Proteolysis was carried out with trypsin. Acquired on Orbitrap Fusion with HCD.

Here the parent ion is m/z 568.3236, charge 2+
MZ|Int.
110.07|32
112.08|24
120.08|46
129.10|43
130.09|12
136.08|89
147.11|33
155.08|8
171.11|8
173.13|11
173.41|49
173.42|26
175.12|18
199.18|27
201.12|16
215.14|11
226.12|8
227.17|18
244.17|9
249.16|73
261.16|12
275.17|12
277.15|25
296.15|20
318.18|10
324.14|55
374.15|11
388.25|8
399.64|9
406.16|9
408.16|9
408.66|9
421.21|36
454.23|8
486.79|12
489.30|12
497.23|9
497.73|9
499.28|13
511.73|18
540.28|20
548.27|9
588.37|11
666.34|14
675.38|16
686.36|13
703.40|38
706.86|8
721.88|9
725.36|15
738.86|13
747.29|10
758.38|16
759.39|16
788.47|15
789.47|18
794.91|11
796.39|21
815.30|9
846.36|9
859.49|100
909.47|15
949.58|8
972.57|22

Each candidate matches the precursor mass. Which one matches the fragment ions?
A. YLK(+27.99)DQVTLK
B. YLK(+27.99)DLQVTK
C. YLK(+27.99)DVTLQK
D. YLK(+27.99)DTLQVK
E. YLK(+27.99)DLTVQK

Answer: C
Matching b and y ions: 8 for A, 8 for B, 11 for C, 9 for D and 9 for E.

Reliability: 90%
What each peak is: 859.49: y7, 136.08: imm Y, 249.16: a2, 129.10: y1-H2O, 703.40: y6, 147.11: y1, 277.15: b2, 972.57: y8, 489.30: y4, 486.79: y8++, 275.17: y2, 130.09: y1-NH3, 588.37: y5, 548.27: b4, 388.25: y3